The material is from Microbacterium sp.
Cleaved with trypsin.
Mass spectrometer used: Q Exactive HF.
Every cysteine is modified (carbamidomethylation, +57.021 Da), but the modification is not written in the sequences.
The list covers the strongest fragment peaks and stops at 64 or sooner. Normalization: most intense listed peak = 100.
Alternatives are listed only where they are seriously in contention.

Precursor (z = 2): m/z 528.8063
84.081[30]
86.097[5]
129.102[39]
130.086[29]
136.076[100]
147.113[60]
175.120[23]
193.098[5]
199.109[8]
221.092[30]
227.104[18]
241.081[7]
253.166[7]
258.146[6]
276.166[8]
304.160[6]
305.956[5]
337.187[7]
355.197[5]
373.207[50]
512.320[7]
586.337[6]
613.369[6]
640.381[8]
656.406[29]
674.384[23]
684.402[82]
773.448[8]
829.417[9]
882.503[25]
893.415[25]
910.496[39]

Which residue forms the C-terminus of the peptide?
Lysine, symbol K.

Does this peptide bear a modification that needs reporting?
Modifications to report: none.

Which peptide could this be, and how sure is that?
{"LRLETAPEK": "high"}

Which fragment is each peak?
84.081 → Imm-K-17
86.097 → Imm-L/I
129.102 → y1-18
130.086 → y1-17
147.113 → y1
199.109 → int. PE-28
227.104 → int. PE
253.166 → b2-17
258.146 → y2-18
355.197 → y3-18
373.207 → y3
512.320 → b4
613.369 → b5
656.406 → a6
684.402 → b6
882.503 → a8
910.496 → b8

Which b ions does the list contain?
b4, b5, b6 and b8.

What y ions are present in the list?
y1 and y3.